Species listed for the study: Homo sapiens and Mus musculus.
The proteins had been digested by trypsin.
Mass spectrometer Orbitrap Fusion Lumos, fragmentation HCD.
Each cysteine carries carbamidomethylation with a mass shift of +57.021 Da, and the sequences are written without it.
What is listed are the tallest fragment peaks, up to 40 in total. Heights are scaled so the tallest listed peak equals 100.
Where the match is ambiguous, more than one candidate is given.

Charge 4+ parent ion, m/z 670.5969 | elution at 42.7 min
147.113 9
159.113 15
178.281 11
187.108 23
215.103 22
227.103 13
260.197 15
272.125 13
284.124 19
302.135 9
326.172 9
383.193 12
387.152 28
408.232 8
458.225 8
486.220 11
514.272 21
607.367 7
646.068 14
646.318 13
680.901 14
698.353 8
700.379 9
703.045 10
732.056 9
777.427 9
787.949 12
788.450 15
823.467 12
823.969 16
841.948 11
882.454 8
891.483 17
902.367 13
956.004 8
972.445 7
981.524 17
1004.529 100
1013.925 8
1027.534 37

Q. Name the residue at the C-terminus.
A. The residue is lysine (K).

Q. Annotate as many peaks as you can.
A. 147.113 -> y1+ +K, 408.232 -> y7++, 1027.534 -> y9+ +PD, 514.272 -> y9++, 777.427 -> y14++, 841.948 -> y15++ +E, 891.483 -> y16++ +V, 956.004 -> y17++ +E, 1004.529 -> y18++ +P, 703.045 -> y19+++ +V, 732.056 -> y20+++ +S, 272.125 -> b3+ +GDV, 387.152 -> b4+ +D, 486.220 -> b5+ +V, 458.225 -> a5+, 159.113 -> int(VS-CO), 187.108 -> int(VS), 215.103 -> int(DV), 227.103 -> int(PE), 284.124 -> int(DVS-H2O), 302.135 -> int(DVS), 326.172 -> int(VPE)

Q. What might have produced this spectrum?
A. GDVDVSVPEVEGKLEVPDMNIRGPK
Confidence: 99%